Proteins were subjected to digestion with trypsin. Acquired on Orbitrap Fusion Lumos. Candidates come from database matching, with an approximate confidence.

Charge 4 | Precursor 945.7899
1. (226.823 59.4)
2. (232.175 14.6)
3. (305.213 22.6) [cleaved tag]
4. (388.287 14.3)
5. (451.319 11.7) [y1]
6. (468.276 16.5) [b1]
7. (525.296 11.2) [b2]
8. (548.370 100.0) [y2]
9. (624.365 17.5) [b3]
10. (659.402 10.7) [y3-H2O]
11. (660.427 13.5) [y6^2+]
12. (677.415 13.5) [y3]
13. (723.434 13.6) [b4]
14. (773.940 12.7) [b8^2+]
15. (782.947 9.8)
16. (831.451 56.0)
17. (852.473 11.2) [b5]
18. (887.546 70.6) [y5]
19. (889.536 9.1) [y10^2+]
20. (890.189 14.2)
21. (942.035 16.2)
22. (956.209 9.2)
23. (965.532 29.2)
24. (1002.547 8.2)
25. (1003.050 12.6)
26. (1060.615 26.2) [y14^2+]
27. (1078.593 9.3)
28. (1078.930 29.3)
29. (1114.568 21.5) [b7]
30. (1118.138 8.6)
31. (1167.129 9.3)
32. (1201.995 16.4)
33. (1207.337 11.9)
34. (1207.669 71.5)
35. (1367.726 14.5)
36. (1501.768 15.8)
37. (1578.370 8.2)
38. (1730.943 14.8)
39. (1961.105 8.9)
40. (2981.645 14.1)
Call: [TMTpro]-YGVVEFDK[TMTpro]NGTAISLEEK[TMTpro]PLEPK[TMTpro]
Confidence: high
Alternatives: none close
Modified residues: a TMTpro tag on the N-terminus, a TMTpro tag on K8, a TMTpro tag on K18 and a TMTpro tag on K23; Molecular formula: C148[13C]28H283N31[15N]8O50; Theoretical neutral mass: 3779.1503 Da; Precursor error: -5.2 ppm; Explained intensity: 45%; Precursor neutral mass: 3779.130 Da; Residues whose order the peaks leave open: F6-D7, G10-I13, S14-E17, P19-L20